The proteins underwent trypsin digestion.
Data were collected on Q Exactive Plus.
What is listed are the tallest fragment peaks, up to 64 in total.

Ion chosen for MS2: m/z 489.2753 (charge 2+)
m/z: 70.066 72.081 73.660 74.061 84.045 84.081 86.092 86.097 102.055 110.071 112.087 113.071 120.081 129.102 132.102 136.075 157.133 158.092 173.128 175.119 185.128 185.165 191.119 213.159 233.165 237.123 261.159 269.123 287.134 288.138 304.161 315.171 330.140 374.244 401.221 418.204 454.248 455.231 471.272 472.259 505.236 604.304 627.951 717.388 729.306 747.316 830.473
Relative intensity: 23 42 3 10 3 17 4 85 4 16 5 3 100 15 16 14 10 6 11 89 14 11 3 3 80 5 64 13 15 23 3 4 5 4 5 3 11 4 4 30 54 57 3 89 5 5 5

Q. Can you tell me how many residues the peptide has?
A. It has 9 residues.

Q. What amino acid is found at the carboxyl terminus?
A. It is arginine (R).

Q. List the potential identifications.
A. FLLVSAGDR
Probability: 0.99
Could also be: none in contention

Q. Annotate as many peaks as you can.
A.
| m/z | ion |
|---|---|
| 72.081 | imm V |
| 86.097 | imm L/I |
| 112.087 | imm R-NH3 |
| 120.081 | imm F |
| 158.092 | y1-NH3 |
| 175.119 | y1 |
| 185.165 | internal LV-CO |
| 213.159 | internal LV |
| 233.165 | a2 |
| 261.159 | b2 |
| 330.140 | y3-NH3 |
| 374.244 | b3 |
| 418.204 | y4 |
| 505.236 | y5 |
| 604.304 | y6 |
| 717.388 | y7 |
| 830.473 | y8 |

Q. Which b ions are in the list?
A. b2 and b3.

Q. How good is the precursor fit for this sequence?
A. Expected m/z 489.2744; deviation +1.9 ppm.

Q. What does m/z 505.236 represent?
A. m/z 505.236: y5, the last 5 residues (SAGDR), charge 1+.

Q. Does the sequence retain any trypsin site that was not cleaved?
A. None present.